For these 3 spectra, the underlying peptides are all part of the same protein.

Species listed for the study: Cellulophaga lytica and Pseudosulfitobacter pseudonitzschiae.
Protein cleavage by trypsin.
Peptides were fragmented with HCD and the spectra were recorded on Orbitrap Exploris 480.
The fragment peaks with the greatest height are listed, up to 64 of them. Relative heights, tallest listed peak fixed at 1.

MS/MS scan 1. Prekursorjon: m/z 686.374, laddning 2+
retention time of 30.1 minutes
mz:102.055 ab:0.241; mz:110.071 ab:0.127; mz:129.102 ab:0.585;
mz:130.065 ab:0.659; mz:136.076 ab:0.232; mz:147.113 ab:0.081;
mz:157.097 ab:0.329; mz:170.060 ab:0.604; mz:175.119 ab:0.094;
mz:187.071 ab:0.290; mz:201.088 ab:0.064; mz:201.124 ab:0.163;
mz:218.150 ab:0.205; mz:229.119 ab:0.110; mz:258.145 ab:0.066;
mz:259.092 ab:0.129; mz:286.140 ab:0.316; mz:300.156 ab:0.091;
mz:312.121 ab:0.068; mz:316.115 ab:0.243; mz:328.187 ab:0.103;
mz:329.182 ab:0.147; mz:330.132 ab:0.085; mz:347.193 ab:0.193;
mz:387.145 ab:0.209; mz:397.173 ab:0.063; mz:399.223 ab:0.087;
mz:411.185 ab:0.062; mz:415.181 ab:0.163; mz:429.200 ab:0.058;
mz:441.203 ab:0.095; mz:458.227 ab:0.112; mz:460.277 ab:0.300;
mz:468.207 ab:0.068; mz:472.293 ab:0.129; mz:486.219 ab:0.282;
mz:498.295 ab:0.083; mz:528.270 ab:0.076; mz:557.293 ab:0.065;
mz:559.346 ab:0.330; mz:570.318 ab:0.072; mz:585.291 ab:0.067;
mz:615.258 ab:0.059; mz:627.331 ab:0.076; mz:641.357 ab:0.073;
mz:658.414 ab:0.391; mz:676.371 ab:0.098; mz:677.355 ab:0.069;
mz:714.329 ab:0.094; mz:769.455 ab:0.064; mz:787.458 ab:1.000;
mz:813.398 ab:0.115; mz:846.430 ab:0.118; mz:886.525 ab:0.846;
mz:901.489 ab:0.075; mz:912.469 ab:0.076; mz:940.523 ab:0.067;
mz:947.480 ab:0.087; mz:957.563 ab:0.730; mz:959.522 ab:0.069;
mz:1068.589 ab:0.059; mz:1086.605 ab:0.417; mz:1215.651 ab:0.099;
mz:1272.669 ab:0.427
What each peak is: y7 = 787.458 | y8 = 886.525 | y9 = 957.563 | a2 = 129.102 | y12 = 1272.669 | y10 = 1086.605 | y6 = 658.414 | y5 = 559.346 | b2 = 157.097 | b3 = 286.140 | y4 = 460.277 | int(GE) = 187.071 | b5 = 486.219 | int(GEE) = 316.115 | imm(E) = 102.055 | y2 = 218.150 | y3 = 347.193 | b4 = 415.181 | y2-NH3 = 201.124 | y3-H2O = 329.182 | int(EE) = 259.092 | b8 = 813.398 | a5 = 458.227 | int(VE) = 229.119 | int(VEV) = 328.187 | y11 = 1215.651 | b7 = 714.329 | int(EAV) = 300.156 | int(AVEV) = 399.223 | int(EEA) = 330.132 | y1 = 147.113 | b9 = 912.469 | b5-H2O = 468.207 | int(EEA-H2O) = 312.121 | b6 = 585.291 | a3 = 258.145 | a6 = 557.293 | int(EA) = 201.088 | b4-H2O = 397.173 | y10-H2O = 1068.589 | int(EEAV) = 429.200
Candidates:
1. VGEEAVEVVIEAK - confident, 99%

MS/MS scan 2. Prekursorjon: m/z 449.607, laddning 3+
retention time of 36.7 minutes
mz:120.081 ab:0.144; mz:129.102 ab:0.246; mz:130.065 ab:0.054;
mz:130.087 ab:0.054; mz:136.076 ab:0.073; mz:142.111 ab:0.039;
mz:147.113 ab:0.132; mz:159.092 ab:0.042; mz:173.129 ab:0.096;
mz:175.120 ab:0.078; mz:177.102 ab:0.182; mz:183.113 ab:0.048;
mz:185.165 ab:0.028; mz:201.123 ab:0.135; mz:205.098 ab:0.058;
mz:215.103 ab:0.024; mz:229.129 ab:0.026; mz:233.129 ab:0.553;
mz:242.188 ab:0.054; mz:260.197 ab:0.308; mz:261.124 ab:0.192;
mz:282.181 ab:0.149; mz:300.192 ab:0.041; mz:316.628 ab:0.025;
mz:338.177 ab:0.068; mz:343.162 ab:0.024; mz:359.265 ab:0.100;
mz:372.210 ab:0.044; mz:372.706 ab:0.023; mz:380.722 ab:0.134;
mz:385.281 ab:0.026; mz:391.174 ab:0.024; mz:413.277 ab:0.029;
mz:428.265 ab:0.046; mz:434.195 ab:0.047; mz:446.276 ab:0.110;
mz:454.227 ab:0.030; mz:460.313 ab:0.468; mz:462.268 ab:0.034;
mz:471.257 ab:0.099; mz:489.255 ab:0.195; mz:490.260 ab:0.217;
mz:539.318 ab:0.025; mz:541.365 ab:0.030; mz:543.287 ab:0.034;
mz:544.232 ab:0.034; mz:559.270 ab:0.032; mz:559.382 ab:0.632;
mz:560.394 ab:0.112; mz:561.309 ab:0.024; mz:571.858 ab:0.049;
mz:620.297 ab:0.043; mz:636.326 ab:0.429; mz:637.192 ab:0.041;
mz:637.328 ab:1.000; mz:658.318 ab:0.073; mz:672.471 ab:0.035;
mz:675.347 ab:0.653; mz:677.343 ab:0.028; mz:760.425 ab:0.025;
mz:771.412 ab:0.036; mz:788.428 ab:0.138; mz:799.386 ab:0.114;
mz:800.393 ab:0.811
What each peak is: b6 = 675.347 | y5 = 559.382 | y4 = 460.313 | y2 = 260.197 | y1-H2O = 129.102 | a2 = 177.102 | int(VTV-H2O) = 282.181 | imm(F) = 120.081 | b7 = 788.428 | y1 = 147.113 | b4 = 446.276 | y3 = 359.265 | int(KLND) = 471.257 | b6-NH3 = 658.318 | b6^2 = 338.177 | b2 = 205.098 | y1-NH3 = 130.087 | y2-H2O = 242.188 | y10^2 = 571.858 | b4-H2O = 428.265 | int(VTV) = 300.192 | b7-NH3 = 771.412 | y6 = 672.471 | b5-NH3 = 543.287 | y5-H2O = 541.365 | int(IVTV) = 413.277 | int(LND) = 343.162
Candidates:
1. GFKLNDIVTVLK - confident, 99%

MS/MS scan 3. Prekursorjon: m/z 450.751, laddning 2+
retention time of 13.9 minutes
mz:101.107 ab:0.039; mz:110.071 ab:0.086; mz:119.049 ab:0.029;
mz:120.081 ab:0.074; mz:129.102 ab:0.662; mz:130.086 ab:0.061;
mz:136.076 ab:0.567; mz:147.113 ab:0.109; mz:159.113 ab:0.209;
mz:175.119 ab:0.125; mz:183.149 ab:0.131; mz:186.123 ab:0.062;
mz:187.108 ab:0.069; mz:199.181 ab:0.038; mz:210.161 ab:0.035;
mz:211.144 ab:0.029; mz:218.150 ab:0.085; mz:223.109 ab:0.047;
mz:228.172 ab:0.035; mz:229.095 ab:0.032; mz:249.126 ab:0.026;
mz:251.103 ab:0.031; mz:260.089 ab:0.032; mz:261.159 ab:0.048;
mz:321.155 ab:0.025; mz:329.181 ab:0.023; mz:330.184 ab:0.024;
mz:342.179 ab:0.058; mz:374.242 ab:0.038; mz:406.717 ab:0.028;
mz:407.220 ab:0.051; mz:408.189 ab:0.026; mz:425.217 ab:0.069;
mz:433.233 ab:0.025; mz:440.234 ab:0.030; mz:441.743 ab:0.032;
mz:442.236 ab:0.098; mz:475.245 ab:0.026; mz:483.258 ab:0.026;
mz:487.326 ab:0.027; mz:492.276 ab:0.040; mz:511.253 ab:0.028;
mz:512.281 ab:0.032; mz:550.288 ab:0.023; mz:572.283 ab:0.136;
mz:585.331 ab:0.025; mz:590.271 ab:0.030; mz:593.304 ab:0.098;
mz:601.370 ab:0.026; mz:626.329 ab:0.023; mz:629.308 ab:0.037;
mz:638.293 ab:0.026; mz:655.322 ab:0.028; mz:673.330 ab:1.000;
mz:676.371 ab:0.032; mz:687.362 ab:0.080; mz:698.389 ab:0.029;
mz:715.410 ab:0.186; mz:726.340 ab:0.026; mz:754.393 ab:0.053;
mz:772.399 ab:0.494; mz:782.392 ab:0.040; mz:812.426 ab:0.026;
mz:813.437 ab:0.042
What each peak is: y5 = 673.330 | imm(Y) = 136.076 | y6 = 772.399 | y4 = 572.283 | y1 = 175.119 | prec-NH3^2 = 442.236 | imm(F) = 120.081 | y3 = 425.217 | y6-H2O = 754.393 | int(YS-CO) = 223.109 | a1 = 101.107 | b2 = 228.172 | b2-H2O = 210.161 | prec-H2O^2 = 441.743 | int(YS) = 251.103 | b2-NH3 = 211.144 | int(VTFY) = 511.253 | y5-H2O = 655.322 | y3-NH3 = 408.189
Candidates:
1. KVTFYSR - confident, 99%

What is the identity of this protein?
Histidine biosynthesis bifunctional protein HisIE (hisI, F0RCA5, Cellulophaga lytica).

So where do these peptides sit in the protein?
KVTFYSR (44-50), VGEEAVEVVIEAK (146-158), GFKLNDIVTVLK (184-195).

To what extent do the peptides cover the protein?
covered=32; length=198 residues; coverage=16%